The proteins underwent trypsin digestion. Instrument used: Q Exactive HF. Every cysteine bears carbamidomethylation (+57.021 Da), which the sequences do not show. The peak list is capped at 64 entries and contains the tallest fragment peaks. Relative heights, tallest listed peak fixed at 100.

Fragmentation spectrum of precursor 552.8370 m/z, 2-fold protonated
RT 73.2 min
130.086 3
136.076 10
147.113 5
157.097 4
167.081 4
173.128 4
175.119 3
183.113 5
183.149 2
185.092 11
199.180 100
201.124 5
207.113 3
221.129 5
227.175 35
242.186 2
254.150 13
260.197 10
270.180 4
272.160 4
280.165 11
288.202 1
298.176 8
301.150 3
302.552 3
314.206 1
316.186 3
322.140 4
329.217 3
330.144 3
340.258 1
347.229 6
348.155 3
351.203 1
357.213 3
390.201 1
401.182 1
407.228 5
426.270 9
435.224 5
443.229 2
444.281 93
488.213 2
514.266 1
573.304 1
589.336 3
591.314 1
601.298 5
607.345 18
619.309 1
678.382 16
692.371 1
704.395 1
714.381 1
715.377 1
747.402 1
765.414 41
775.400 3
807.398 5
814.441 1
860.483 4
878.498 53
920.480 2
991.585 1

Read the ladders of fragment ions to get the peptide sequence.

In neutral form, the 2+ precursor at m/z 552.8370 has a mass of 1103.659 Da.

The y ions, taken from the C-terminus, build up from water plus a proton (19.018):
y1 147.113: +128.095 = K
y2 260.197: +113.084 = L/I
y3 347.229: +87.032 = S
y4 444.281: +97.052 = P
y5 607.345: +163.064 = Y
y6 678.382: +71.037 = A
y7 765.414: +87.032 = S
y8 878.498: +113.084 = L/I
y9 991.585: +113.087 = L/I
Between the last y ion and the whole peptide (MH+): 113.08 = L/I

With a proton (1.007) as the starting point, the b ladder from the N-terminus reads:
b2 227.175: +226.168 = maybe L/I + L/I
b3 340.258: +113.083 = L/I

The peptide assignment is LILSAYPSIK, for which the calculated mass is 1103.659 Da. These steps cannot tell L from I.

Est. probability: 99%
Assignments: 130.086 [y1-NH3], 136.076 [immonium Y], 147.113 [y1], 157.097 [int. PS-CO], 167.081 [int. PS-H2O], 173.128 [int. LS-CO], 183.113 [int. LS-H2O], 185.092 [int. PS], 199.180 [a2], 201.124 [int. LS], 227.175 [b2], 242.186 [y2-H2O], 254.150 [int. LSA-H2O], 260.197 [y2], 272.160 [int. LSA], 280.165 [int. PSI-H2O], 298.176 [int. PSI], 314.206 [int. ILS], 322.140 [int. SAY], 329.217 [y3-H2O], 330.144 [int. YPS-H2O], 340.258 [b3], 347.229 [y3], 348.155 [int. YPS], 426.270 [y4-H2O], 435.224 [int. LSAY], 444.281 [y4], 589.336 [y5-H2O], 607.345 [y5], 678.382 [y6], 747.402 [y7-H2O], 765.414 [y7], 860.483 [y8-H2O], 878.498 [y8], 991.585 [y9]